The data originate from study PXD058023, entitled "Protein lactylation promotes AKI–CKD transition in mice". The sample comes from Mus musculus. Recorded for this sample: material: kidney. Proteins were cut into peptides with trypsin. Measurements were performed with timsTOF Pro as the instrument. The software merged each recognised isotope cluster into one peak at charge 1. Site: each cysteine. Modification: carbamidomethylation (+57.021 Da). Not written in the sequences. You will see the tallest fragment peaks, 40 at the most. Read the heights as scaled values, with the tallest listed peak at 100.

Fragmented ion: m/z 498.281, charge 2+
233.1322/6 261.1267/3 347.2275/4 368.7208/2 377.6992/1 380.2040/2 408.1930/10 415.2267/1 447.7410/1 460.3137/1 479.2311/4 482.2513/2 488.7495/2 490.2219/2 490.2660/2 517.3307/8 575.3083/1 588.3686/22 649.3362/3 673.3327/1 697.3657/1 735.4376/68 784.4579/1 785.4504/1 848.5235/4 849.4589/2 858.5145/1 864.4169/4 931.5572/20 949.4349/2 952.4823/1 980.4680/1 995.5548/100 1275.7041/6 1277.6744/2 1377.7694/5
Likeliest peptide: M(ox)IFAGIK(lac)K (confidence 0.75)
Observed mass: 994.547 Da
Annotation:
233.1322/6 [a2] 261.1267/3 [b2] 347.2275/4 [y2] 368.7208/2 [?] 377.6992/1 [?] 380.2040/2 [a3] 408.1930/10 [b3] 415.2267/1 [?] 447.7410/1 [?] 460.3137/1 [y3] 479.2311/4 [b4] 482.2513/2 [?] 488.7495/2 [?] 490.2219/2 [?] 490.2660/2 [?] 517.3307/8 [y4] 575.3083/1 [?] 588.3686/22 [y5] 649.3362/3 [b6] 673.3327/1 [?] 697.3657/1 [?] 735.4376/68 [y6] 784.4579/1 [?] 785.4504/1 [b7-CH4SO] 848.5235/4 [y7] 849.4589/2 [b7] 858.5145/1 [?] 864.4169/4 [?] 931.5572/20 [?] 949.4349/2 [?] 952.4823/1 [?] 980.4680/1 [?] 995.5548/100 [precursor] 1275.7041/6 [?] 1277.6744/2 [?] 1377.7694/5 [?]